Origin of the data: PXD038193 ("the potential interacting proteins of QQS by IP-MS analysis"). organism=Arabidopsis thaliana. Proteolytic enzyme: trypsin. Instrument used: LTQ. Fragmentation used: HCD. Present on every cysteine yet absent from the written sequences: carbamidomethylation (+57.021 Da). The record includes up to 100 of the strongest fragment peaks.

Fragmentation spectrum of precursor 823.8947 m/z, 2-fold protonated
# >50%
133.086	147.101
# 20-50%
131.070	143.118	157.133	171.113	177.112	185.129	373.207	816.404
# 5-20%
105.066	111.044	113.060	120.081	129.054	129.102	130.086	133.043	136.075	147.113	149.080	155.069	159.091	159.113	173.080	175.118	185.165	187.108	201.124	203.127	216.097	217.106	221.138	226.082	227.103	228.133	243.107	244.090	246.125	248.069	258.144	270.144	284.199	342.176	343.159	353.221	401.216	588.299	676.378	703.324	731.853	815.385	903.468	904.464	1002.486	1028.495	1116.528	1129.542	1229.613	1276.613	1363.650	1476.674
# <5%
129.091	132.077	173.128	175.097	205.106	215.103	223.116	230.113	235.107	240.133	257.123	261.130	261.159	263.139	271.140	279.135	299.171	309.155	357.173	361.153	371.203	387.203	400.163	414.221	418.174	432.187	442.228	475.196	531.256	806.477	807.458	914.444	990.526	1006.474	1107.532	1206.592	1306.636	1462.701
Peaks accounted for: y1 at 147.113; y3 at 373.207; y5 at 588.299; y6 at 703.324; y7 at 816.404; y8 at 1002.486; y9 at 1116.528; y10 at 1229.613; y12 at 1476.674; b2 at 171.113; b3 at 258.144; b4 at 418.174; b5 at 531.256; y1-18 at 129.102; y1-17 at 130.086; b3-18 at 240.133; b4-18 at 400.163; a2 at 143.118; prec-17(2+) at 815.385; int. SCL at 361.153; int. SCLN at 475.196; immonium C(cam) at 133.043; immonium W at 159.091
Plausible peptides:
  AVSCLNWLDSQPEK 99%
Precursor mass error: -1.3 ppm | Matched intensity: 27% | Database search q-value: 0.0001 | Observed mass: 1645.775 Da | Stretches of unproven order: A1-V2, S10-Q11, P12-E13
Probable co-eluting peptide: AIVSFTNVSDELSHK (2+, m/z 823.92): b2 at 185.129; b3 at 284.199; y3 at 371.203; y9 at 1028.495; y10 at 1129.542; y11 at 1276.613; y12 at 1363.650